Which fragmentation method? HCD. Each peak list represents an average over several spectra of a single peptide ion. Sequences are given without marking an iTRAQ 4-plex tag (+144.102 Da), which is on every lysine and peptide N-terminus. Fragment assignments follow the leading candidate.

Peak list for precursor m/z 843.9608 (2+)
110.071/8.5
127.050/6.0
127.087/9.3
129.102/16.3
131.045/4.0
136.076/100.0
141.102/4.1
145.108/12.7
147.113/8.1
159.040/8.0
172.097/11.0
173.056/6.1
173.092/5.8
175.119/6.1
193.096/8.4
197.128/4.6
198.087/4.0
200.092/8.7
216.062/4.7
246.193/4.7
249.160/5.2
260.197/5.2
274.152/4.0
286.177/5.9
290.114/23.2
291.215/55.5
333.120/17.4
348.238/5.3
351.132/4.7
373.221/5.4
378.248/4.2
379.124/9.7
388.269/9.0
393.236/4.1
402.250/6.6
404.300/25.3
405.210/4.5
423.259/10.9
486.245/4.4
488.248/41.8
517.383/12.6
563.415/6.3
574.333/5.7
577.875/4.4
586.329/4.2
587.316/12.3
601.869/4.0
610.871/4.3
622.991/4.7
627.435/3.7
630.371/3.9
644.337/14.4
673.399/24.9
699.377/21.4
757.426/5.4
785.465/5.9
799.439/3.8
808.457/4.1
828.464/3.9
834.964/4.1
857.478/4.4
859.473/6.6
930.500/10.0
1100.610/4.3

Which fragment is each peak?
145.108 tag ion
175.119 y1
274.152 b1
373.221 b2
488.248 b3
574.333 y5
587.316 b4
644.337 b5
673.399 y6
757.426 b6
828.464 b7
834.964 prec-H2O^2+
859.473 y8
930.500 y9
1100.610 y11

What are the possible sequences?
#1 EVDVGLAADVGTLQR (near certain)